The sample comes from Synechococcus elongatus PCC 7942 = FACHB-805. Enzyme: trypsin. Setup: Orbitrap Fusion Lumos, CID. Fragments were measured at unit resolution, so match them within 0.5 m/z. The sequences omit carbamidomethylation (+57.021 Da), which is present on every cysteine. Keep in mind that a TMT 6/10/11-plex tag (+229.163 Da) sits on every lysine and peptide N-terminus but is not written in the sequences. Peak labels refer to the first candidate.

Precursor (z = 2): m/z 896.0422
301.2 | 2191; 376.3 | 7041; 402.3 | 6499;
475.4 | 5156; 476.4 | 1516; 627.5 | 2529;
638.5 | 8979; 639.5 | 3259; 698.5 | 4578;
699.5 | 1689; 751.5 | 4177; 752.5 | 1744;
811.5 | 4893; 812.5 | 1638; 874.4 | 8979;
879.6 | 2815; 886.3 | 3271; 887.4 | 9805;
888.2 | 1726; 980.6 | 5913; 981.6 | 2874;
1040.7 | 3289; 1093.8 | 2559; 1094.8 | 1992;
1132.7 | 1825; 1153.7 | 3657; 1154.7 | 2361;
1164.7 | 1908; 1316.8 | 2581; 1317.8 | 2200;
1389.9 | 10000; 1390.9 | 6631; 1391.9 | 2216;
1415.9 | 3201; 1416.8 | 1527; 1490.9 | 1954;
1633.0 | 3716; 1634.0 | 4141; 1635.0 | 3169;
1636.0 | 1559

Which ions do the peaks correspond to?
376.3	y1
475.4	y2
638.5	y3
751.5	y4
879.6	y5
980.6	y6
1093.8	y7
1164.7	y8
1389.9	y10
1490.9	y11
301.2	b1
402.3	b2
627.5	b4
698.5	b5
811.5	b6
1040.7	b8
1153.7	b9
1316.8	b10
1415.9	b11
887.4	parent-H2O^2+
476.4	y2 isotope
639.5	y3 isotope
699.5	b5 isotope
752.5	y4 isotope
812.5	b6 isotope
981.6	y6 isotope
1094.8	y7 isotope
1154.7	b9 isotope
1317.8	b10 isotope
1390.9	y10 isotope
1416.8	b11 isotope

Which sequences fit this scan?
ATPQALTQIYVK
ID confidence: 99%
Close rivals: none in contention